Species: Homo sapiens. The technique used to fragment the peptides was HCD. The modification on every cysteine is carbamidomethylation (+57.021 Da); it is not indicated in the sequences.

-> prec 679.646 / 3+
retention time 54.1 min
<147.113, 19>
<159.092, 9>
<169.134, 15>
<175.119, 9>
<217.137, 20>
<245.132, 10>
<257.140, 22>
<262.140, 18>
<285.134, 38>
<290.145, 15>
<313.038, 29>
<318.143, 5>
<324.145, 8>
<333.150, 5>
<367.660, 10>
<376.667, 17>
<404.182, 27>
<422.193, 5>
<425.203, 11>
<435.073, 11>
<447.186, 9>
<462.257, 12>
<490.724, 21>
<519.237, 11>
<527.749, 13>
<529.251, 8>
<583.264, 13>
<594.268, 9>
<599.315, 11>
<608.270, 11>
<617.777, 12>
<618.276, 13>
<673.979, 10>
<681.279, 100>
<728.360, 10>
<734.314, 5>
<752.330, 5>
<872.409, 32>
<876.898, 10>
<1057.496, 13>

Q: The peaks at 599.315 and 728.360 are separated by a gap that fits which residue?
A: The observed gap, 129.045, agrees with the residue mass of glutamate (E), 129.043.

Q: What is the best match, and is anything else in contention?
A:
1) HFHWGSLDGQGSEHTVDK [0.99]

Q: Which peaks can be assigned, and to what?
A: 147.113 is y1, 262.140 is y2, 462.257 is y4, 599.315 is y5, 728.360 is y6, 872.409 is y8, 1057.496 is y10, 529.251 is y10^2, 876.898 is y16^2, 285.134 is b2, 422.193 is b3, 608.270 is b4, 333.150 is b5^2, 752.330 is b6, 376.667 is b6^2, 490.724 is b8^2, 519.237 is b9^2, 583.264 is b10^2, 404.182 is b3-18, 324.145 is b5-18^2, 734.314 is b6-18, 367.660 is b6-18^2, 257.140 is a2, 673.979 is p-17^3, 159.092 is Imm-W

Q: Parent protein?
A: Carbonic anhydrase 2 (CA2, P00918), residues 94 to 111.

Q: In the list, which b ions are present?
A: b2, b3, b4, b5, b6, b8, b9 and b10.

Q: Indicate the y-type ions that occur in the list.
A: y1, y2, y4, y5, y6, y8, y10 and y16.

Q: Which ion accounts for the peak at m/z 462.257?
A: The m/z 462.257 peak is y4, meaning the last 4 residues (TVDK), charge 1+.